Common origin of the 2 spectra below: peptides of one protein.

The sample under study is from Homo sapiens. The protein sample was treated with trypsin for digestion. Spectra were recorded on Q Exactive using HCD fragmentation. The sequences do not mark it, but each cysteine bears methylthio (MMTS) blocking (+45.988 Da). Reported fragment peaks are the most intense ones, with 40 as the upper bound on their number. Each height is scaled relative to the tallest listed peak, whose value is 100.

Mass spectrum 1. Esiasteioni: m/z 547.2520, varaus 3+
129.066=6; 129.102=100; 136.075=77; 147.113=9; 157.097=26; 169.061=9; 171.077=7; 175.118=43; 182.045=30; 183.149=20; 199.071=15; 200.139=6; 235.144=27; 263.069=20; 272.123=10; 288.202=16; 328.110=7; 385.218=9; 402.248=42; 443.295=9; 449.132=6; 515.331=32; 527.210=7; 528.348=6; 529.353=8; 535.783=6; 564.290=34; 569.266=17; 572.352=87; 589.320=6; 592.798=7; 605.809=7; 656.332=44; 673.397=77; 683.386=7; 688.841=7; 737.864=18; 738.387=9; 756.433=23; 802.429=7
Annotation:
y1 +R: 175.118
y2 +L: 288.202
y3 +N: 402.248
y4 +I: 515.331
y5 +G: 572.352
y6 +T: 673.397
b2 +GV: 157.097
b3 +D: 272.123
y3-17: 385.218
y7-64: 756.433
y7-18: 802.429
a2: 129.102
int(DM[Oxidation]): 263.069
int(DM[Oxidation]EG): 449.132
What it could be: {"GVDM[Oxidation]EGSQM[Oxidation]TGINLR": "99%"}

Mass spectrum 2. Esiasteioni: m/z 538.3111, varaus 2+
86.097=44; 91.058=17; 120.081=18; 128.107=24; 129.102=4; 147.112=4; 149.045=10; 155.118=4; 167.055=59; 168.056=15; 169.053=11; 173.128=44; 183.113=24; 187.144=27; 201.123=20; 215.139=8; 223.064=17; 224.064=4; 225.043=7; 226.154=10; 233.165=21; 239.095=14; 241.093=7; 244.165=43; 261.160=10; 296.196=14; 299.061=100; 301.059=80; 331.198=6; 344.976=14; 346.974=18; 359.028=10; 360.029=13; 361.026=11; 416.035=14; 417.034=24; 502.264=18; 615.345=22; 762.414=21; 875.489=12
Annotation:
y1 +K: 147.112
y2 +P: 244.165
y3 +S: 331.198
y5 +NG: 502.264
y6 +L: 615.345
y7 +F: 762.414
b2 +VT: 201.123
y1-18: 129.102
y2-18: 226.154
b2-18: 183.113
b3-18: 296.196
a2: 173.128
immonium L/I: 86.097
immonium F: 120.081
What it could be: {"VTLFLNGSPK": "99%"}

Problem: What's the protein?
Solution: BTB/POZ domain-containing protein KCTD9 (KCTD9, Q7L273).

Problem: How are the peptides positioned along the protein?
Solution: VTLFLNGSPK (4-13), GVDMEGSQMTGINLR (312-326).

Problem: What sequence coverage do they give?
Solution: Covered: 25 of 389 residues = 6%.